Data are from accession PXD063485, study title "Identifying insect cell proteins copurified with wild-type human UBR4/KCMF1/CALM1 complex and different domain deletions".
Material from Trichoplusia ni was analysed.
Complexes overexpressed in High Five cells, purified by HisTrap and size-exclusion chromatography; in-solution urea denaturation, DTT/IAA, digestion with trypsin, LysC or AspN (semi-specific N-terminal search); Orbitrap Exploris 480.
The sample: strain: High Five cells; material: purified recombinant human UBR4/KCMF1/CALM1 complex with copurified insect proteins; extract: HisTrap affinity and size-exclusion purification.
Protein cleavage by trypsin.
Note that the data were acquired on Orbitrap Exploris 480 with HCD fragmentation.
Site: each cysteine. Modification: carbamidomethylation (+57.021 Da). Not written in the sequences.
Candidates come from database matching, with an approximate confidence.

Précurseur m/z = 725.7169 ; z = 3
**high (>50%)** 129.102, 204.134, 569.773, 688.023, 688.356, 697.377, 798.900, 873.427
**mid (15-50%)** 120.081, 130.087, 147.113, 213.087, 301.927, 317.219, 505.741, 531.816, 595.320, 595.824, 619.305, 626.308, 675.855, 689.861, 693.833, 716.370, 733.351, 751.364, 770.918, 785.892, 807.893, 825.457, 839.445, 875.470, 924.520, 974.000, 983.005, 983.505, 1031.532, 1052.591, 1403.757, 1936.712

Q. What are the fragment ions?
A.
- y1+ +K, 147.113
- y2+ +G, 204.134
- y3+ +L, 317.219
- y7+, 825.457
- y8+ +V, 924.520
- y9+ +Q, 1052.591
- y10++ +H, 595.320
- y12+ +TL, 1403.757
- y13++ +H, 770.918
- y14++ +H, 839.445
- y17++ +DTA, 983.005
- y18++ +P, 1031.532
- y18+++, 688.023
- b8+, 873.427
- b11++ +LHQ, 626.308
- b12++ +V, 675.855
- b14++ +YT, 807.893
- y1-H2O+, 129.102
- y1-NH3+, 130.087
- y17-H2O++, 974.000
- b14-H2O++, 798.900
- int PD, 213.087
- y10++ iso1, 595.824
- y18+++ iso1, 688.356
- y17++ iso1, 983.505

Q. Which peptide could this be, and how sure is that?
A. LPDTAHHTLHQVYTMLLGK
Match confidence: very high, 99%